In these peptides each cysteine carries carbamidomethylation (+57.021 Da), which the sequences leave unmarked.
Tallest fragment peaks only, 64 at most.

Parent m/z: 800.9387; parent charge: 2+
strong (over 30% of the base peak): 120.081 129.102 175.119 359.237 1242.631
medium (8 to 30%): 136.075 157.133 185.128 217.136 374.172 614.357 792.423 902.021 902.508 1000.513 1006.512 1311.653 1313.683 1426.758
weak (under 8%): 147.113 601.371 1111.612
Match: LMEVIREELEAIR - 90%
Modified residues: none; Matched intensity: 69%; Bond coverage: 5 of 12; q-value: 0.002; From protein: DNA gyrase subunit A (gyrA, Q88M08); Neutral mass: 1599.863 Da
Ion assignments: 157.133 (internal-AI-CO), 175.119 (y1), 185.128 (internal-AI), 217.136 (a2), 359.237 (y3), 374.172 (b3), 601.371 (y5), 614.357 (y10^2+), 792.423 (precursor-NH3^2+), 1000.513 (b8), 1111.612 (y9-NH3), 1242.631 (b10), 1313.683 (b11), 1426.758 (b12)

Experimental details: organism=Pseudomonas putida KT2440. Sample details: strain: PaW85 (KT2440 isogenic); material: whole cells; genotype: rluA deletion; medium: M9 glucose + casamino acids; time: mid-log phase. Proteins were proteolysed with trypsin. Instrument of acquisition: LTQ Orbitrap XL.